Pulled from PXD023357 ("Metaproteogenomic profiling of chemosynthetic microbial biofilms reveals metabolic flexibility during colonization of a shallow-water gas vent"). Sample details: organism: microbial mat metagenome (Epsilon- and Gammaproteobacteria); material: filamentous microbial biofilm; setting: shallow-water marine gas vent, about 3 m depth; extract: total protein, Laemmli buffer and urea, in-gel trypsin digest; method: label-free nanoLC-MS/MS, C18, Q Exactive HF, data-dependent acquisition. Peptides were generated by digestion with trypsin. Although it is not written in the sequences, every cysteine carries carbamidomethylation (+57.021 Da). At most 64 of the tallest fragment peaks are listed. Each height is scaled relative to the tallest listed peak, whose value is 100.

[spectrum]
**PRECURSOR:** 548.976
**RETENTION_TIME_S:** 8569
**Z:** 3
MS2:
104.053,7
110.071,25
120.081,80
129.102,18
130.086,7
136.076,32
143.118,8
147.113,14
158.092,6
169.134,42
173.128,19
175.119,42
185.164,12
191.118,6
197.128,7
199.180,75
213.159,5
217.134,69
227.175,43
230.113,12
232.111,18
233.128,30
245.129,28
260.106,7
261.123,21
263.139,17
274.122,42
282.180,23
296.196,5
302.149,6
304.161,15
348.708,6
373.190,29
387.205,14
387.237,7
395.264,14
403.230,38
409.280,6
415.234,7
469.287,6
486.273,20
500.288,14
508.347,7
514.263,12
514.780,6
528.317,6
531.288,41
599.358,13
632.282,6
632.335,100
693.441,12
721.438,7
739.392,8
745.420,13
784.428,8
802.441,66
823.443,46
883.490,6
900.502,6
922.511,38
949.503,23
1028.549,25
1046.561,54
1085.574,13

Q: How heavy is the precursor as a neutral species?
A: The expression (m/z − 1.00728) × 3 evaluates to 1643.906 Da.

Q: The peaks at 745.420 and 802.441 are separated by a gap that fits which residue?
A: Delta = 57.021; match: glycine (G) (residue mass 57.021).

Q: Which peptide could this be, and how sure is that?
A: {"IIICVPFGLTQVER": "99%"}

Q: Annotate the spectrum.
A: imm F 120.081 | y1-NH3 158.092 | VP-CO internal 169.134 | y1 175.119 | VP internal 197.128 | a2 199.180 | PF-CO internal 217.134 | b2 227.175 | TQ internal 230.113 | CV-CO internal 232.111 | PF internal 245.129 | CV internal 260.106 | IC internal 274.122 | PFG internal 302.149 | y2 304.161 | ICV internal 373.190 | IIC internal 387.205 | y3 403.230 | PFGL internal 415.234 | IICV internal 486.273 | b4 500.288 | y4-NH3 514.263 | y9-H2O 2+ 514.780 | y4 531.288 | b5 599.358 | y5 632.335 | y6 745.420 | y7-H2O 784.428 | y7 802.441 | b8 900.502 | y8 949.503 | y9-H2O 1028.549 | y9 1046.561

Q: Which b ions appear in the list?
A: b2, b4, b5 and b8.

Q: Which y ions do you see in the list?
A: y1, y2, y3, y4, y5, y6, y7, y8 and y9.

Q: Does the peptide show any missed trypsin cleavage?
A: No missed sites.